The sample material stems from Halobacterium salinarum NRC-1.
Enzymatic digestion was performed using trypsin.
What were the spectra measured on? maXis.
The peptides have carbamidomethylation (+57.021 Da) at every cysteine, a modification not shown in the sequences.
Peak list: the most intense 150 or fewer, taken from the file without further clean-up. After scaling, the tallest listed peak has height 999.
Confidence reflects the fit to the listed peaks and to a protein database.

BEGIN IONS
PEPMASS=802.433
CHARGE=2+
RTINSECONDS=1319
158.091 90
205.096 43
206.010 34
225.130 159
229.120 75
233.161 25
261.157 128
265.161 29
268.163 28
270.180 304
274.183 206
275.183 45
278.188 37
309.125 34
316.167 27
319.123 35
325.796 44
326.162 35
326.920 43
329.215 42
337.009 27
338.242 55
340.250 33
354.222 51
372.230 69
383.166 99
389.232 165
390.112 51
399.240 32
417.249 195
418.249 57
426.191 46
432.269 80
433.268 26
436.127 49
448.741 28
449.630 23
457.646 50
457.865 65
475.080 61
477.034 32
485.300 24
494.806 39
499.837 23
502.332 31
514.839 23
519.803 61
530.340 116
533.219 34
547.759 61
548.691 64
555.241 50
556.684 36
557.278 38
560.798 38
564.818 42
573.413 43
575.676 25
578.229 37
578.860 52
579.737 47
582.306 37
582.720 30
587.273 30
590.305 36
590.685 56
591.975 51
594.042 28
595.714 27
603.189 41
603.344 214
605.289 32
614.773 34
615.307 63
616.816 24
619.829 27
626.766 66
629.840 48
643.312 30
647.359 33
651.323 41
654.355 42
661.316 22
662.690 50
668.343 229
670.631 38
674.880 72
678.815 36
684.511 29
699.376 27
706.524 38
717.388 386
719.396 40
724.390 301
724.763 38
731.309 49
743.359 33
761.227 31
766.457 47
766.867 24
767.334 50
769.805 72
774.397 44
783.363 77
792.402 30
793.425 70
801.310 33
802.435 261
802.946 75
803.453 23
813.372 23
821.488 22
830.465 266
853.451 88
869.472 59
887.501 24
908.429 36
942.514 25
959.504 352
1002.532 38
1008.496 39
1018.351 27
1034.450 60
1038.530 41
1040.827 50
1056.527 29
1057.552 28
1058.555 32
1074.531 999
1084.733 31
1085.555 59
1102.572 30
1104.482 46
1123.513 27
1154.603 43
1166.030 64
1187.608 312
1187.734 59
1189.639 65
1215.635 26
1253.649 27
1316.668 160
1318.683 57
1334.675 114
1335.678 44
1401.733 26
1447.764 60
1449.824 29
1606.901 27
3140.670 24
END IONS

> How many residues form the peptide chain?
Peptide length = 14 residues.

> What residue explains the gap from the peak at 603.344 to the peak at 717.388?
With a residue mass of 114.043, asparagine (N) matches the gap of 114.044.

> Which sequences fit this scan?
{"GVLFIDEINTLDVR": "almost certain"}

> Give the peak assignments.
158.091: y1-NH3 | 233.161: LF-CO internal | 261.157: LF internal | 270.180: b3 | 274.183: y2 | 399.240: b4-H2O | 417.249: b4 | 418.249: b4 13C | 502.332: a5 | 530.340: b5 | 603.344: y5 | 699.376: y6-H2O | 717.388: y6 | 724.390: y12^2 | 774.397: b7 | 793.425: prec-H2O^2 | 802.435: prec^2 | 830.465: y7 | 869.472: b8-H2O | 959.504: y8 | 1056.527: y9-H2O | 1074.531: y9 | 1085.555: b10-NH3 | 1102.572: b10 | 1187.608: y10 | 1215.635: b11 | 1316.668: y11-H2O | 1334.675: y11 | 1335.678: y11 13C | 1447.764: y12

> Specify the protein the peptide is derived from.
Archaeal Lon protease (VNG_0303G, Q9HSC3), residues 290 to 303.

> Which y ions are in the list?
y2, y5, y6, y7, y8, y9, y10, y11 and y12.

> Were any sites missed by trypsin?
No missed cleavages.

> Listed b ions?
b3, b4, b5, b7, b10 and b11.